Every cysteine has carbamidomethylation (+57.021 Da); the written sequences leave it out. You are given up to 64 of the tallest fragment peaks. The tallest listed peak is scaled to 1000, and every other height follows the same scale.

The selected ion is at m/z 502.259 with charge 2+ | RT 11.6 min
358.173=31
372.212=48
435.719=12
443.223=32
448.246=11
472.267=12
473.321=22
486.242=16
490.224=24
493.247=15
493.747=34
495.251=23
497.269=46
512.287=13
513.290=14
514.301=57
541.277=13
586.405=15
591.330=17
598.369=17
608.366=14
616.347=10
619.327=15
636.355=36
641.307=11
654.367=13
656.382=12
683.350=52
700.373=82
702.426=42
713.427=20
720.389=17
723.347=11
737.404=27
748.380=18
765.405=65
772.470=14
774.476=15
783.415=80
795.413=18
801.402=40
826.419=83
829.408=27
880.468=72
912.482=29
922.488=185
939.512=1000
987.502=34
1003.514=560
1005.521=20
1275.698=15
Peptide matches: {"RM(+15.99)WPLER": 0.90}
Monoisotopic mass: 1002.5069 Da
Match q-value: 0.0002
Protein: NADH dehydrogenase [ubiquinone] 1 beta subcomplex subunit 6 (Ndufb6, Q3UIU2)
Species: Mus musculus
Measured neutral mass: 1002.503 Da
Order not shown by the fragments: R1-W3, P4-L5
Peak identities: b3 490.224, precursor-18^2+ 493.247, precursor-17^2+ 493.747, y4-17 497.269, y4 514.301, y5-17 683.350, b5 700.373, b6-64 765.405, y6-64 783.415, a6 801.402, b6 829.408, precursor 1003.514

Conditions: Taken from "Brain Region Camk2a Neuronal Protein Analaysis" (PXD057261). The specimen is from Mus musculus. Camk2a+ excitatory neurons in mice were labelled in vivo with a cell-type-specific BONCAT tool (mutant PheRS expressed under Camk2a-Cre), brain regions were dissected, and labelled nascent proteins were enriched and analysed by LC-MS. These runs compare cortex from a BONCAT transgenic mouse with a wild-type background control to identify labelled neuronal proteins. Sample conditions: extract: BONCAT-labelled protein enrichment (DBCO beads). Proteins were cut into peptides with trypsin. Instrument of acquisition: timsTOF Pro.